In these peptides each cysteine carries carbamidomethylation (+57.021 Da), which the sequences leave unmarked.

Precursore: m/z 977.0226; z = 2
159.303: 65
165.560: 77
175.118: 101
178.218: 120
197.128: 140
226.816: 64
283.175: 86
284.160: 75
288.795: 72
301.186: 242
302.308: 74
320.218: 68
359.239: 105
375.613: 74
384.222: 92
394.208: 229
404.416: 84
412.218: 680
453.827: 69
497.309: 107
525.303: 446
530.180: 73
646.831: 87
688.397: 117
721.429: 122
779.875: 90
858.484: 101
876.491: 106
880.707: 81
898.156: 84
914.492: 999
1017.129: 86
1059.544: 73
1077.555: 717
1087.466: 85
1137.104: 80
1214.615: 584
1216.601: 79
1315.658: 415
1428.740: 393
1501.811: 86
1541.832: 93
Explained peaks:
- 175.118: y1 +R
- 359.239: y3 +IA
- 688.397: y6 +TVE
- 914.492: y8 +PE
- 1077.555: y9 +Y
- 1214.615: y10 +H
- 1315.658: y11 +T
- 1428.740: y12 +L
- 1541.832: y13 +I
- 197.128: b2 +[+26.0157]-IG
- 284.160: b3 +S
- 412.218: b4 +Q
- 525.303: b5 +I
- 876.491: b8 +LTH
- 1059.544: y9-H2O
- 394.208: b4-H2O
- 721.429: b7-H2O
- 858.484: b8-H2O
- 384.222: a4
- 497.309: a5
Matches:
1. [+26.0157]-IGSQILTHYPETVEIAR [85%]
PTMs: an acetaldehyde adduct on the N-terminus
Calculated mass: 1952.0367 Da
Precursor mass error: -3.1 ppm
Share of listed intensity explained: 75%

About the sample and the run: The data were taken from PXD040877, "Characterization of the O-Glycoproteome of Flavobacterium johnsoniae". Species of origin: Flavobacterium johnsoniae UW101. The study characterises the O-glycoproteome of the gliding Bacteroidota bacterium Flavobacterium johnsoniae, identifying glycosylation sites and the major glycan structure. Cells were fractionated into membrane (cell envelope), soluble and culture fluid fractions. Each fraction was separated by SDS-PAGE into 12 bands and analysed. The sample: strain: UW101; extract: SDS-PAGE gel bands, trypsin digest. Proteins were proteolysed with trypsin. The mass spectrometer was Orbitrap Fusion Lumos.